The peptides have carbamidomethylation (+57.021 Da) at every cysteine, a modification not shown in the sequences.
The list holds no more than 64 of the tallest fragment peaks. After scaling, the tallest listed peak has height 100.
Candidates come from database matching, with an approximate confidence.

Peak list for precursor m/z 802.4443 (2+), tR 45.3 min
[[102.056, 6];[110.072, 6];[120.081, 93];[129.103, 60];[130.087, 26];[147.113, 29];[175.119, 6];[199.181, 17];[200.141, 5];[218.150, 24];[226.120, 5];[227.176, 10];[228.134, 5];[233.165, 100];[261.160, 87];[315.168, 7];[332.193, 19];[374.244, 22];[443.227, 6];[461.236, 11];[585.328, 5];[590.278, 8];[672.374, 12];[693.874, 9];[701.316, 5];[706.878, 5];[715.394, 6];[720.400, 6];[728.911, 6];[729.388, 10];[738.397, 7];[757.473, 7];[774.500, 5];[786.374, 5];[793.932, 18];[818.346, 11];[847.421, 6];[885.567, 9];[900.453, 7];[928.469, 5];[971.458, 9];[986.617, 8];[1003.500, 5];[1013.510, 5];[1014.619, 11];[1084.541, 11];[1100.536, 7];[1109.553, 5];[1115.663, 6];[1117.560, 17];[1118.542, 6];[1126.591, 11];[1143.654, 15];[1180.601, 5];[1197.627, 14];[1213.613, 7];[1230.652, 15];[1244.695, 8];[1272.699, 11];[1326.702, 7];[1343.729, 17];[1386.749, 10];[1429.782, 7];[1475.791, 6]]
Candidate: FLLINRKEEENAK (99%)
Modifications: none | Monoisotopic mass: 1602.8730 Da | Error: +0.7 ppm | Bonds covered: 11 of 12 | Neutral mass: 1602.874 Da
Peak assignments: imm E = 102.056; imm F = 120.081; y1-H2O = 129.103; y1-NH3 = 130.087; y1 = 147.113; internal-LL-CO = 199.181; y2-H2O = 200.141; y2 = 218.150; internal-LL = 227.176; internal-IN = 228.134; a2 = 233.165; b2 = 261.160; y3-NH3 = 315.168; y3 = 332.193; b3 = 374.244; y4-H2O = 443.227; y4 = 461.236; y5 = 590.278; y11^2+ = 672.374; b11^2+ = 693.874; y6-H2O = 701.316; y12^2+ = 728.911; b12^2+ = 729.388; b6 = 757.473; precursor-NH3^2+ = 793.932; y7 = 847.421; b7 = 885.567; a8 = 986.617; b8 = 1014.619; y9-NH3 = 1100.536; a9 = 1115.663; y9 = 1117.560; b9 = 1143.654; y10-NH3 = 1213.613; y10 = 1230.652; a10 = 1244.695; b10 = 1272.699; y11-NH3 = 1326.702; y11 = 1343.729; b11 = 1386.749

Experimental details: This sample is of Homo sapiens origin. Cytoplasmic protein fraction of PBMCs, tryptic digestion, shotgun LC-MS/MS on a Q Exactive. Sample conditions: material: peripheral blood mononuclear cells; treatment: inflammatory stimulation; extract: cytoplasmic protein fraction; method: Q Exactive, shotgun LC-MS/MS. Proteins were digested with trypsin. Peptide fragmentation: HCD.